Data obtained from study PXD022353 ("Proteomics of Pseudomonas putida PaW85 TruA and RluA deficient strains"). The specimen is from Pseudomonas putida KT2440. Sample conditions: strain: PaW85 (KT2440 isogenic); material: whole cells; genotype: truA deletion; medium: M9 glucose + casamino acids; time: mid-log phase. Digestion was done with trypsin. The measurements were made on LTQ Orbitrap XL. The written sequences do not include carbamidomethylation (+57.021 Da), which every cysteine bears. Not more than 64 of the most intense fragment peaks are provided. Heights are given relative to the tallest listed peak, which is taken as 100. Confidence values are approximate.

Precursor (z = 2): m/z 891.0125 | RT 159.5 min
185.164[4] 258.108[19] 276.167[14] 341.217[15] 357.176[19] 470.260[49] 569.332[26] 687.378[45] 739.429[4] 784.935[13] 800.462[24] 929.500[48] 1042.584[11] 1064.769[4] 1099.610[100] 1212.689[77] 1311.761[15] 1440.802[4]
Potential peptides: {"LVQEVLGIELPKGETR": 0.75, "LVQEVLGLELPKGETR": 0.25}
Precursor neutral mass: 1780.010 Da
Identified fragments (best match): 185.164: a2; 258.108: internal QE; 276.167: y2; 341.217: b3; 357.176: internal VQE; 470.260: b4; 569.332: b5; 687.378: y6; 739.429: b7; 784.935: y14++; 800.462: y7; 929.500: y8; 1042.584: y9; 1099.610: y10; 1212.689: y11; 1311.761: y12; 1440.802: y13